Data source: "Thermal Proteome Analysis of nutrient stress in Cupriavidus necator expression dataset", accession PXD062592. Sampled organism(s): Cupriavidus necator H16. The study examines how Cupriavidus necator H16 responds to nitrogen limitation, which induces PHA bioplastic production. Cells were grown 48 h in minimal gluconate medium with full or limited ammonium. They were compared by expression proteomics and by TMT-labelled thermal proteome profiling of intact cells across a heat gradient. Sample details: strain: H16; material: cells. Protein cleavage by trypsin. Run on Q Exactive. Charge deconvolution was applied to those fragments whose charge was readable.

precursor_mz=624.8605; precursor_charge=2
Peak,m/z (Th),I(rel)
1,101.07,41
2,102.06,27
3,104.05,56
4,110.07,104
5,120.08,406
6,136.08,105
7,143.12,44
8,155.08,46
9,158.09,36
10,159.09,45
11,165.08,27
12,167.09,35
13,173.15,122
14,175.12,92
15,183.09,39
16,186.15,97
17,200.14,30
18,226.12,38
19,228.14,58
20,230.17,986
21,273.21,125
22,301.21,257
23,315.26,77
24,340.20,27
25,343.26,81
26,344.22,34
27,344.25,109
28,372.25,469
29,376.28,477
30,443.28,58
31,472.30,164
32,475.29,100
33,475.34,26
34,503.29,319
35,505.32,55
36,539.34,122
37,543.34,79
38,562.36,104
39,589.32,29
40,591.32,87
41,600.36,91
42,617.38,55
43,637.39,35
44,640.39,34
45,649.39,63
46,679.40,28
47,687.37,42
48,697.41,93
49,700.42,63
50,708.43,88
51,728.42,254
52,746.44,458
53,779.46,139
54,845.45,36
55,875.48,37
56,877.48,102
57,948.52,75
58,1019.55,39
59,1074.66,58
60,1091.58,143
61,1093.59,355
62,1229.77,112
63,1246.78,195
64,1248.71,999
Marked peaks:
- y1 +K(tmt), 376.28
- y2 +W, 562.36
- y3 +S, 649.39
- y4 +P, 746.44
- y5 +M, 877.48
- y6 +A, 948.52
- b1 +(tmt)-A, 301.21
- b2 +A, 372.25
- b3 +M, 503.29
- b5 +PS, 687.37
- a1, 273.21
- a2, 344.25
- a3, 475.29
- precursor, 1248.71
- M immonium, 104.05
- W immonium, 159.09
- whole tag, 230.17
Peptide matches:
- (tmt)-AAMPSWK(tmt)	0.99
Modifications: a TMT 6/10/11-plex tag on the N-terminus and a TMT 6/10/11-plex tag on K7 | Formula: C52[13C]8H95N11[15N]2O13S | Calculated monoisotopic mass: 1247.7102 Da | Matched intensity: 54% | Cleavages seen: 6 of 6 | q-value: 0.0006 | Protein's organism: Cupriavidus necator | Residues whose order the peaks leave open: none